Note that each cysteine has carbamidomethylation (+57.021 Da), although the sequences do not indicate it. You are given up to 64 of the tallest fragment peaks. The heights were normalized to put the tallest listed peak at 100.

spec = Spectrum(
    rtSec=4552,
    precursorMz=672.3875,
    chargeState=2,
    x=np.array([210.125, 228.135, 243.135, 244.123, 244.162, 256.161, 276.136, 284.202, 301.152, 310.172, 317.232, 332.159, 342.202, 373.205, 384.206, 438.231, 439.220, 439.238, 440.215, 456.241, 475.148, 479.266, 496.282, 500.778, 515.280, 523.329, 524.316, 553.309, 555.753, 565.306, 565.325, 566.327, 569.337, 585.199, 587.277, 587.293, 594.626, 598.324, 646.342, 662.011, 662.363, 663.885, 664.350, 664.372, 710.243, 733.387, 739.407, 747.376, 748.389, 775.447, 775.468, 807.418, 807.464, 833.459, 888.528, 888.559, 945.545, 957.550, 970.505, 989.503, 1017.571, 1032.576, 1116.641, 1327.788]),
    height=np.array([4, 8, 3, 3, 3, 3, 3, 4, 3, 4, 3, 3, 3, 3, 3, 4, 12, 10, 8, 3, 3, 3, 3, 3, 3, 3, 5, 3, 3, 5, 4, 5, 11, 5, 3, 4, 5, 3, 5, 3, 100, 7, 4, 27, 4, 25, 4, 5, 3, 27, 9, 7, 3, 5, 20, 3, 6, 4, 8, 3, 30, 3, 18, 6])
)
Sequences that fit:
* QVVELLPGAYVR (high)
PTMs: none; Error: -0.3 ppm; Matched intensity: 52%; Cleavages seen: 6 of 11; Protein: Transcription elongation factor spt5 (spt5, O13936); Position in protein: 330-341; Protein's organism: Schizosaccharomyces pombe; Order not shown by the fragments: Q1-V2, G8-R12
Matched peaks: [(210.125, "b2-H2O"), (228.135, "b2"), (243.135, "int EL"), (310.172, "b3-NH3"), (342.202, "int VEL"), (438.231, "b4-H2O"), (439.220, "b4-NH3"), (456.241, "b4"), (500.778, "y9-NH3^2"), (565.306, "y5"), (569.337, "b5"), (662.363, "y6"), (663.885, "prec-NH3^2"), (775.447, "y7"), (888.528, "y8"), (1017.571, "y9"), (1116.641, "y10")]

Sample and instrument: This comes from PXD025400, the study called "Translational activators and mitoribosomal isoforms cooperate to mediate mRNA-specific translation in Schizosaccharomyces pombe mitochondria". Organism(s): Schizosaccharomyces pombe 927. Recorded for this sample: material: mitochondria; extract: anti-cMyc immunoprecipitate. Proteins were cut into peptides with trypsin. The experiment used timsTOF Pro as its mass spectrometer.